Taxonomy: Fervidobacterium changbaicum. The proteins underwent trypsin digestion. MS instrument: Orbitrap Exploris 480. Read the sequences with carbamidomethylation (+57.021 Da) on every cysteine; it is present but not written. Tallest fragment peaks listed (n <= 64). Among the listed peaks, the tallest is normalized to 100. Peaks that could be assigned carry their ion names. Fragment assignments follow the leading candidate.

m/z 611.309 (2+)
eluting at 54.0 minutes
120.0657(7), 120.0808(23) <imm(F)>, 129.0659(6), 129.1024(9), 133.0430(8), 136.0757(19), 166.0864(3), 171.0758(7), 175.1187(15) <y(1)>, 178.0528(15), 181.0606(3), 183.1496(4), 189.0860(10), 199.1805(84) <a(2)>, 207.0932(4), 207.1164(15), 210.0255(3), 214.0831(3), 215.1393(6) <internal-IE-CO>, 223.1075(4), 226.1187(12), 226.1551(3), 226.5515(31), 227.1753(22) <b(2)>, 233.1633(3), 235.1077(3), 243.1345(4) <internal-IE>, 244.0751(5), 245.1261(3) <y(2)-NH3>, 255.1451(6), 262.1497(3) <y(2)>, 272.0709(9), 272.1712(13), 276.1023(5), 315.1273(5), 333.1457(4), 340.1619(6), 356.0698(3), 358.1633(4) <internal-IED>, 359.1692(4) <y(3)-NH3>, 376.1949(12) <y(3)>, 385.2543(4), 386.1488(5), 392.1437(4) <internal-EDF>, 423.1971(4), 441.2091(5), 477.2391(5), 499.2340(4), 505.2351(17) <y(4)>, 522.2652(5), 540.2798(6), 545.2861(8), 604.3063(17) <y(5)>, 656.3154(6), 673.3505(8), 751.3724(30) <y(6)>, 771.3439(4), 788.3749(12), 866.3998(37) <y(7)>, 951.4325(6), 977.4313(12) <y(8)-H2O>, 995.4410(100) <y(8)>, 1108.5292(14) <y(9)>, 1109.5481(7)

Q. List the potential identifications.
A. IIEDFVENSR (very high)

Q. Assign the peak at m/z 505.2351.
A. m/z 505.2351 is due to y(4), that is, the last 4 residues (ENSR), charge 1+.